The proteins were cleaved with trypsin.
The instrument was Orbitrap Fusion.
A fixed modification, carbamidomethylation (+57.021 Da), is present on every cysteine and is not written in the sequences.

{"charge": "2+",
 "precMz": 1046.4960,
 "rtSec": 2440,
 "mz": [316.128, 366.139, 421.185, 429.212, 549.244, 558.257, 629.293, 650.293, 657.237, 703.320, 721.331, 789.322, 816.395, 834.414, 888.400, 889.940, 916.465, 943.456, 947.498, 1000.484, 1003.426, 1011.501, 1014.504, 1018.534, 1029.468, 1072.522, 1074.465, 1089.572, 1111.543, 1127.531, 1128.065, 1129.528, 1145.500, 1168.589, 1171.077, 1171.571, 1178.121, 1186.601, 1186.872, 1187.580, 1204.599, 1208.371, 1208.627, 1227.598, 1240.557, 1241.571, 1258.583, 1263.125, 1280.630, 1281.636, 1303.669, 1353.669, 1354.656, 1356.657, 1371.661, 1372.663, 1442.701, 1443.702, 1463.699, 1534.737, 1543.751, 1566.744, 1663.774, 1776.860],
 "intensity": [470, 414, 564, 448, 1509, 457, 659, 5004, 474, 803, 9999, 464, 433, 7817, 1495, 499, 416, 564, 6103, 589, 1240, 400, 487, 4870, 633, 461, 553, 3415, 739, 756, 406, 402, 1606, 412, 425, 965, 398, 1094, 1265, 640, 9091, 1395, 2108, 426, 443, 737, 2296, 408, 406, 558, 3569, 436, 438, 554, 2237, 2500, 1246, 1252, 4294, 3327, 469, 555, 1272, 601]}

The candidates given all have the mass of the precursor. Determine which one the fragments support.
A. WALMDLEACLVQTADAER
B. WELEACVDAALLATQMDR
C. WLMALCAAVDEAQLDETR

B
Totals of matched b and y ions: 0 for A, 27 for B and 0 for C.

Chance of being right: 0.99
Fragment ions: 316.128 is b2, 421.185 is y3, 429.212 is b3, 549.244 is y4, 558.257 is b4, 629.293 is b5, 650.293 is y5, 703.320 is y6-H2O, 721.331 is y6, 789.322 is b6, 834.414 is y7, 888.400 is b7, 947.498 is y8, 1003.426 is b8, 1018.534 is y9, 1074.465 is b9, 1089.572 is y10, 1145.500 is b10, 1186.601 is y11-H2O, 1187.580 is y11-NH3, 1204.599 is y11, 1240.557 is b11-H2O, 1258.583 is b11, 1303.669 is y12, 1371.661 is b12, 1372.663 is b12 iso1, 1442.701 is b13, 1443.702 is b13 iso1, 1463.699 is y13, 1534.737 is y14, 1543.751 is b14, 1663.774 is y15, 1776.860 is y16